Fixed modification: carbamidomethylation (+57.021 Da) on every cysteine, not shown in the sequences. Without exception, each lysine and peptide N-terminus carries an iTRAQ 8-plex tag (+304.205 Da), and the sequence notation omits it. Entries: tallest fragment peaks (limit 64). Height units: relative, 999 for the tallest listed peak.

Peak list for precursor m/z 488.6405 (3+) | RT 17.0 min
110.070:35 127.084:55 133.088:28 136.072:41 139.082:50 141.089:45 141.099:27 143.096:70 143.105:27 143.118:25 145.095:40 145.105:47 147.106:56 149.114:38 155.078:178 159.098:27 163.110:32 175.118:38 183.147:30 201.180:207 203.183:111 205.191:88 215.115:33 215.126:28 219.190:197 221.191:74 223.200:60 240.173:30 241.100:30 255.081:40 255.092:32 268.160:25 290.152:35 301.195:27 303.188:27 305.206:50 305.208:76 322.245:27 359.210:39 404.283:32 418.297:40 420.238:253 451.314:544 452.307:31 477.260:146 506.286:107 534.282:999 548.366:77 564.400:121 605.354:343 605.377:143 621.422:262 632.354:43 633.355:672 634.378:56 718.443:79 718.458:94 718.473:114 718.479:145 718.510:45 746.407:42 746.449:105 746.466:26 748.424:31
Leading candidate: DGGVLPGIK - 0.99
PTMs: only the fixed ones; Molecular formula: C52[13C]14H114N16[15N]2O18; Monoisotopic mass: 1462.8969 Da; Intensity explained: 54%; Measured neutral mass: 1462.900 Da; Order not fixed by the main ion series: none
Assigned peaks: 420.238 b1 | 451.314 y1 | 477.260 b2 | 506.286 a3 | 534.282 b3 | 564.400 y2 | 605.354 a4 | 621.422 y3 | 633.355 b4 | 718.479 y4

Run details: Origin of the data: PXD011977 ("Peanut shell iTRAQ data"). The sample was sourced from Arachis hypogaea. Sample details: run type: fraction series; material: shell; extract: high-pH reversed-phase peptide fraction; itraq channels: mixed treatment conditions. Protease used: trypsin. Source instrument: TripleTOF 5600.